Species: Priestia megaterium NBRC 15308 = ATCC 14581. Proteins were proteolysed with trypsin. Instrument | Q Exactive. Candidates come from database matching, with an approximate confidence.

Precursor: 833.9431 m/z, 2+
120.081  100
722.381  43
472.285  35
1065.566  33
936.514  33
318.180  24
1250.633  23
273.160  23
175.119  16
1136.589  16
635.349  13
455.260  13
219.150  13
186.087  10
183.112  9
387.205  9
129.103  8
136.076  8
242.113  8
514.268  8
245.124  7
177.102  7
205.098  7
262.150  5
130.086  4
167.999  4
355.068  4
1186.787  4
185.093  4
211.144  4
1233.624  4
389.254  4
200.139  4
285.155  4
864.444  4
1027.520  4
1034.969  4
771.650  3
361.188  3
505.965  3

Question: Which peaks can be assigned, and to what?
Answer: {"120.081": "immonium F", "136.076": "immonium Y", "175.119": "y1", "177.102": "int. GF-CO", "186.087": "int. NA", "205.098": "int. GF", "211.144": "int. PL", "245.124": "y2-NH3", "262.150": "y2", "285.155": "int. VNA", "318.180": "b3", "361.188": "int. FVN", "455.260": "y4-NH3", "472.285": "y4", "514.268": "b5-NH3", "635.349": "y5", "722.381": "y6", "936.514": "y8", "1065.566": "y9", "1136.589": "y10", "1250.633": "y11"}

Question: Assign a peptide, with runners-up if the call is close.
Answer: IGFVNAETISYPLSR
How sure: confident

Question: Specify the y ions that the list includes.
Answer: y1, y2, y4, y5, y6, y8, y9, y10 and y11.

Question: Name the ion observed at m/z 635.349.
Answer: The ion y5 accounts for m/z 635.349: the last 5 residues (YPLSR), charge 1+.

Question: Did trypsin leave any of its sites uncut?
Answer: No site was missed.